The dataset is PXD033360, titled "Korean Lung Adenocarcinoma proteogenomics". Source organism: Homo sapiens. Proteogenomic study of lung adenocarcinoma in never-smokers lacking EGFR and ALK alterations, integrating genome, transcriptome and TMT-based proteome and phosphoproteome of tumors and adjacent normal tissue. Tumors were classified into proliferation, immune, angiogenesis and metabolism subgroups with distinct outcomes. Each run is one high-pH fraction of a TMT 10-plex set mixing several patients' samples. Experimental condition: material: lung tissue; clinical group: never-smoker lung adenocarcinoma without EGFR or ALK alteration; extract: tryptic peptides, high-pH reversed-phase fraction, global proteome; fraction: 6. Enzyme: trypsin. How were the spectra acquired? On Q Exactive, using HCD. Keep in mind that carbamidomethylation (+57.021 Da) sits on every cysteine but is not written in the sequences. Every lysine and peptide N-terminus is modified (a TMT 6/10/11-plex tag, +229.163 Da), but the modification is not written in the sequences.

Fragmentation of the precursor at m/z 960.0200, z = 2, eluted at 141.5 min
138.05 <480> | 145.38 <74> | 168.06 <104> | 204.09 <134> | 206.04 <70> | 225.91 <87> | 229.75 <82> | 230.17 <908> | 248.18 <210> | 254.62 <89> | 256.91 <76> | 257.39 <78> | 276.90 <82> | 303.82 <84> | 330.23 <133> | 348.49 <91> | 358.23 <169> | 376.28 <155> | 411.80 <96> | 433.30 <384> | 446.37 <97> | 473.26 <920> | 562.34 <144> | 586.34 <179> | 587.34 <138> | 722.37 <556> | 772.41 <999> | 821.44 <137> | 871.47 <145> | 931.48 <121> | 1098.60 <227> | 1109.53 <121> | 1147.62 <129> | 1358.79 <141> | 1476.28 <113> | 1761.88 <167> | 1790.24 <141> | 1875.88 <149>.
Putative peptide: QDLADVVQVCEGK
ID confidence: secure, 99%
Modifications: only the fixed ones
Chemical formula: C76[13C]8H141N19[15N]2O27S
Calculated monoisotopic mass: 1918.0236 Da
Error: +1.0 ppm
Matched intensity: 63%
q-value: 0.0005
Protein: Cytoplasmic dynein 1 heavy chain 1 (DYNC1H1, Q14204)
Taxon: Homo sapiens
Order taken from the database: A4-D5, V7-Q8
Annotation: 230.17 (intact tag), 330.23 (a1), 358.23 (b1), 376.28 (y1), 433.30 (y2), 473.26 (b2), 562.34 (y3), 586.34 (b3), 722.37 (y4), 772.41 (b5), 821.44 (y5), 871.47 (b6), 931.48 (y6-H2O), 1098.60 (b8)